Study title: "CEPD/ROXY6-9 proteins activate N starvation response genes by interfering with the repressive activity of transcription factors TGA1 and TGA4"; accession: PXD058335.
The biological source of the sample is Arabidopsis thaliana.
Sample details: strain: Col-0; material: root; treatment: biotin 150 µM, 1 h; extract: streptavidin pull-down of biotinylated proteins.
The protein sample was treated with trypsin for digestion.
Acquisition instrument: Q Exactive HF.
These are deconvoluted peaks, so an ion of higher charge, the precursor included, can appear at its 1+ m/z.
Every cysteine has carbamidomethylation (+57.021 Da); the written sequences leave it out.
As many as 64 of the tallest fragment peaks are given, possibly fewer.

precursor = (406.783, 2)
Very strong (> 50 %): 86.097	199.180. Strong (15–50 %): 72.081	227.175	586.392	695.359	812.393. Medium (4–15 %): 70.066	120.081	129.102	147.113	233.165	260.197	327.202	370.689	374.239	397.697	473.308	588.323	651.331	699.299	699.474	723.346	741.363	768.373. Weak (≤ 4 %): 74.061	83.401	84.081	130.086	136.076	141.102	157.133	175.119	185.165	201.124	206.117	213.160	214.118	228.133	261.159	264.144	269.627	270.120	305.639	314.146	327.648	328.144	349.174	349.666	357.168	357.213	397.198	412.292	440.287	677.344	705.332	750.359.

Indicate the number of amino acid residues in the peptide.
It contains 7 residues.

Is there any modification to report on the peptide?
The answer is no.

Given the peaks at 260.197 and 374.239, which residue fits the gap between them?
Observed 114.042, residue mass 114.043, matched to asparagine (N).

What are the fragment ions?
72.081,imm V
84.081,imm K-NH3
86.097,imm L/I
129.102,y1-H2O
130.086,y1-NH3
147.113,y1
185.165,internal-LV-CO
199.180,a2
213.160,internal-LV
214.118,internal-VN
227.175,b2
228.133,internal-NL
260.197,y2
327.202,internal-LVN
357.213,y3-NH3
374.239,y3
440.287,internal-LLVN
473.308,y4
586.392,y5
699.474,y6

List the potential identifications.
LLLVNLK
Assignment confidence: 98%

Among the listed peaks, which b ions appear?
b2.

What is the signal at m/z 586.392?
It is y5 at m/z 586.392: the last 5 residues (LVNLK), charge 1+.